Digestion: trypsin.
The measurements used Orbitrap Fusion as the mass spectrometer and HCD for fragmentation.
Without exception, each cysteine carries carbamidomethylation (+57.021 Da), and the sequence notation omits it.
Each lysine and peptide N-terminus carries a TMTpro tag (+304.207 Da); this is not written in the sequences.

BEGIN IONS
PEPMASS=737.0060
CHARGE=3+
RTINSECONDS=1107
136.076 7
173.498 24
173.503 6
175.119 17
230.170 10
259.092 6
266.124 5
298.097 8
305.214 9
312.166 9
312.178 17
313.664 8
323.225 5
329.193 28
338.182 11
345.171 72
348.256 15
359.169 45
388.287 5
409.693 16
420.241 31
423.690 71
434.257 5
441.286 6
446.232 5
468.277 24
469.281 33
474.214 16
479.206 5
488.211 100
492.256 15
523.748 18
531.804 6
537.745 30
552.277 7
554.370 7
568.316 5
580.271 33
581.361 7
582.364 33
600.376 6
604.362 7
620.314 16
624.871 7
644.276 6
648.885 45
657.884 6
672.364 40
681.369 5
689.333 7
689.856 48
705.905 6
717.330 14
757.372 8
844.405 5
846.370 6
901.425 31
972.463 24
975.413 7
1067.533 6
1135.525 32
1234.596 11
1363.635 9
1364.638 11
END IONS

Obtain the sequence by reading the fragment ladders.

The neutral mass is 2207.996 Da for the 3+ precursor at m/z 737.0060.

y ladder, read from the C-terminal end, beginning with water plus a proton (19.018):
y1 175.119: +156.101 = R
y3 329.193: +154.074 = a gap, perhaps G + P
y4 492.256: +163.063 = Y
y5 620.314: +128.058 = Q
y6 757.372: +137.058 = H
y7 844.405: +87.033 = S
y8 901.425: +57.020 = G
y9 972.463: +71.038 = A
y10 1135.525: +163.062 = Y
y11 1234.596: +99.071 = V
y12 1363.635: +129.039 = E
The whole peptide (MH+) lies 845.37 above the last y ion, matching a gap that this step does not resolve

Stepping through the b ions from the N-terminus, beginning from a proton (1.007):
b1 420.241: +419.234 = D with the terminal +304.21
b2 580.271: +160.030 = C(+57.02)
b3 717.330: +137.059 = H
b4 846.370: +129.040 = E
b5 975.413: +129.043 = E

Result: DCHEEVYAGSHQY(154.074 Da)R, incomplete where a mass is shown.

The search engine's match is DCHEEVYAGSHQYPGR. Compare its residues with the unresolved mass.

- PG: calculated 154.074, observed 154.074
Peptide mass: 2207.998 Da (calculated).

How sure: confident, 99%
Marked peaks: 175.119 y1; 329.193 y3; 492.256 y4; 620.314 y5; 757.372 y6; 844.405 y7; 901.425 y8; 972.463 y9; 1135.525 y10; 1234.596 y11; 1363.635 y12; 420.241 b1; 580.271 b2; 717.330 b3; 359.169 b3^2; 846.370 b4; 423.690 b4^2; 975.413 b5; 488.211 b5^2; 537.745 b6^2; 312.166 y3-NH3; 479.206 b5-H2O^2; 552.277 a2; 689.333 a3; 259.092 int EE; 266.124 int HQ; 298.097 int CH; 136.076 imm(Y); 305.214 whole tag; 1364.638 y12 M+1